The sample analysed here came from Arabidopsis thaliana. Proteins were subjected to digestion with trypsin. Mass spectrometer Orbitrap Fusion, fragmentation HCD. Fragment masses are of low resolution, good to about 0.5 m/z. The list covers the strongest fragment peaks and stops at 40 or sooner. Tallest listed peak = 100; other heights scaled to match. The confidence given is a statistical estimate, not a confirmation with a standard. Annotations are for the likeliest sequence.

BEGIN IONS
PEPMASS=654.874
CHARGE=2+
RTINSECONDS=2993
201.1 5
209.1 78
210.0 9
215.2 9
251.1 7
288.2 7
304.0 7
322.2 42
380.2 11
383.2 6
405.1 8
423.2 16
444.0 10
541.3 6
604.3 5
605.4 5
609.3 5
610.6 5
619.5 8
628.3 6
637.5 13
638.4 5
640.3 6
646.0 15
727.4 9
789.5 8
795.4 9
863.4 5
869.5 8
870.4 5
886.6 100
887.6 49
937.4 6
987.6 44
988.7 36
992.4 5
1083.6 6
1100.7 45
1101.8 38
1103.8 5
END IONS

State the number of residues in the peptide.
11 residues.

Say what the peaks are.
b2 = 209.1 | y2 = 288.2 | b3-18 = 304.0 | b3 = 322.2 | b4-18 = 405.1 | b4 = 423.2 | y7^2 = 444.0 | y10^2 = 619.5 | precursor-18^2 = 646.0 | y6 = 789.5 | y7-17 = 869.5 | y7-17 iso1 = 870.4 | y7 = 886.6 | y7 iso1 = 887.6 | y8 = 987.6 | y9-17 = 1083.6 | y9 = 1100.7 | y9 iso1 = 1101.8

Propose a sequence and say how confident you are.
AHLTPPLQYIR
P(correct): 0.99

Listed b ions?
b2, b3 and b4.

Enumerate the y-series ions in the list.
y2, y6, y7, y8, y9 and y10.

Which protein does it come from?
Protein REDUCED CHLOROPLAST COVERAGE 1 (REC1, F4HS99), residues 184 to 194; number of other genes with the same peptide: 4.

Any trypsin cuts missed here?
No missed cleavages.